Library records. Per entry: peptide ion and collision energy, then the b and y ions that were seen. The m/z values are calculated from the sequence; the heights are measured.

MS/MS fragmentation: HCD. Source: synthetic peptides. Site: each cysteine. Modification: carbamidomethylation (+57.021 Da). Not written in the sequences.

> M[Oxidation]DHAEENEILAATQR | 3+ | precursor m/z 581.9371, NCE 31
175.119 = 7% <y1>
303.178 = 3% <y2>
330.195 = 4% <y6++>
365.129 = 1% <b6++>
400.129 = 3% <b3>
404.225 = 14% <y3>
422.151 = 8% <b7++>
471.166 = 3% <b4>
475.262 = 41% <y4>
486.672 = 28% <b8++>
543.214 = 5% <b9++>
546.299 = 85% <y5>
599.756 = 2% <b10++>
600.208 = 6% <b5>
659.383 = 100% <y6>
729.251 = 11% <b6>
772.468 = 11% <y7>
843.294 = 20% <b7>
972.336 = 89% <b8>
1085.420 = 24% <b9>
1198.505 = 1% <b10>

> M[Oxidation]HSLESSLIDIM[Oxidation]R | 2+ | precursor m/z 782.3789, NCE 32
175.119 = 10% <y1>
285.102 = 100% <b2>
322.154 = 4% <y2>
372.134 = 33% <b3>
435.238 = 20% <y3>
485.218 = 7% <b4>
550.265 = 20% <y4>
614.260 = 14% <b5>
663.349 = 9% <y5>
708.861 = 14% <y12++>
776.433 = 6% <y6>
788.324 = 2% <b7>
863.466 = 11% <y7>
901.408 = 3% <b8>
950.498 = 27% <y8>
1014.492 = 2% <b9>
1079.540 = 23% <y9>
1192.624 = 22% <y10>
1242.604 = 1% <b11>
1279.656 = 42% <y11>
1416.715 = 2% <y12>

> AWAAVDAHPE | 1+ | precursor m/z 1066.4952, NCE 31
245.113 = 41% <y2>
258.124 = 15% <b2>
329.161 = 36% <b3>
382.172 = 43% <y3>
400.198 = 37% <b4>
453.209 = 21% <y4>
499.266 = 24% <b5>
568.236 = 19% <y5>
614.293 = 31% <b6>
667.305 = 11% <y6>
685.330 = 39% <b7>
738.342 = 6% <y7>
809.379 = 6% <y8>
822.389 = 100% <b8>
919.442 = 4% <b9>
995.458 = 2% <y9>

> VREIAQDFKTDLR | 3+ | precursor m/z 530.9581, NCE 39
175.119 = 14% <y1>
249.655 = 1% <b4++>
256.177 = 3% <b2>
285.174 = 2% <b5++>
288.203 = 100% <y2>
316.690 = 5% <y5++>
349.203 = 1% <b6++>
385.219 = 8% <b3>
390.224 = 5% <y6++>
403.230 = 7% <y3>
406.717 = 1% <b7++>
447.738 = 1% <y7++>
498.303 = 14% <b4>
504.278 = 35% <y4>
547.285 = 1% <y9++>
569.341 = 21% <b5>
594.822 = 1% <b10++>
632.373 = 18% <y5>
652.336 = 3% <b11++>
697.399 = 7% <b6>
779.441 = 7% <y6>
812.426 = 48% <b7>
894.468 = 5% <y7>
959.495 = 4% <b8>
1022.527 = 1% <y8>
1087.589 = 1% <b9>
1093.564 = 1% <y9>

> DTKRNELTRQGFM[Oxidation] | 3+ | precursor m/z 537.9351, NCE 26
166.053 = 56% <y1>
217.082 = 6% <b2>
308.164 = 2% <b5++>
313.122 = 8% <y2>
370.143 = 4% <y3>
372.685 = 9% <b6++>
429.227 = 17% <b7++>
479.751 = 2% <b8++>
498.202 = 2% <y4>
501.278 = 2% <b4>
557.802 = 9% <b9++>
621.831 = 9% <b10++>
634.314 = 10% <y10++>
650.342 = 15% <b11++>
654.303 = 7% <y5>
698.362 = 21% <y11++>
723.876 = 100% <b12++>
755.350 = 29% <y6>
868.435 = 5% <y7>

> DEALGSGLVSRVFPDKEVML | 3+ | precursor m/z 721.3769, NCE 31
132.102 = 5% <y1>
245.077 = 94% <b2>
263.142 = 8% <y2>
316.114 = 100% <b3>
362.211 = 1% <y3>
416.218 = 3% <y7++>
429.198 = 9% <b4>
486.219 = 2% <b5>
543.283 = 2% <b11++>
573.251 = 2% <b6>
619.348 = 4% <y5>
660.853 = 4% <y11++>
710.387 = 6% <y12++>
766.929 = 2% <y13++>
795.440 = 13% <y14++>
831.428 = 18% <y7>
838.956 = 12% <y15++>
867.466 = 84% <y16++>
924.008 = 29% <y17++>
959.527 = 22% <y18++>
978.496 = 3% <y8>
1184.627 = 1% <b12>
1331.695 = 1% <b13>

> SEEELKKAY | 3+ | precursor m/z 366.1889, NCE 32
182.081 = 100% <y1>
217.082 = 32% <b2>
253.118 = 20% <y2>
255.158 = 1% <y4++>
311.700 = 27% <y5++>
346.124 = 5% <b3>
376.221 = 5% <y6++>
381.213 = 64% <y3>
422.724 = 6% <b7++>
440.742 = 13% <y7++>
475.167 = 2% <b4>
505.264 = 7% <y8++>
509.308 = 58% <y4>
622.392 = 20% <y5>
751.435 = 9% <y6>
880.477 = 1% <y7>

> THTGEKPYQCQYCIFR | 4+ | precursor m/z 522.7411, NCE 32
175.119 = 22% <y1>
239.114 = 42% <b2>
322.187 = 47% <y2>
340.162 = 10% <b3>
348.170 = 4% <b9+++>
379.686 = 4% <y5++>
435.271 = 74% <y3>
443.716 = 2% <y6++>
457.722 = 7% <b8++>
521.751 = 15% <b9++>
526.226 = 8% <b5>
595.302 = 100% <y4>
601.767 = 26% <b10++>
654.321 = 5% <b6>
665.796 = 26% <b11++>
758.365 = 26% <y5>
886.424 = 2% <y6>
914.437 = 3% <b8>
1042.495 = 5% <b9>

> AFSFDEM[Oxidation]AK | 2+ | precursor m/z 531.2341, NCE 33
147.113 = 27% <y1>
218.150 = 9% <y2>
219.113 = 47% <b2>
306.145 = 10% <b3>
365.185 = 14% <y3>
378.665 = 3% <y6++>
494.228 = 18% <y4>
609.255 = 40% <y5>
756.323 = 33% <y6>
843.355 = 100% <y7>

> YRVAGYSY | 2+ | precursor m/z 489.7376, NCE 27
182.081 = 96% <y1>
269.113 = 69% <y2>
320.172 = 5% <b2>
355.685 = 2% <b6++>
399.201 = 8% <b7++>
419.240 = 2% <b3>
432.177 = 1% <y3>
490.277 = 14% <b4>
547.299 = 18% <b5>
659.304 = 1% <y6>
710.362 = 100% <b6>
797.394 = 85% <b7>
815.405 = 2% <y7>

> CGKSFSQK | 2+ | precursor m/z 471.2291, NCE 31
147.113 = 100% <y1>
218.059 = 19% <b2>
275.171 = 12% <y2>
346.154 = 10% <b3>
362.203 = 16% <y3>
362.703 = 9% <y6++>
433.186 = 14% <b4>
509.272 = 14% <y4>
580.255 = 14% <b5>
596.304 = 61% <y5>
667.287 = 20% <b6>
724.399 = 14% <y6>
781.420 = 18% <y7>
795.345 = 20% <b7>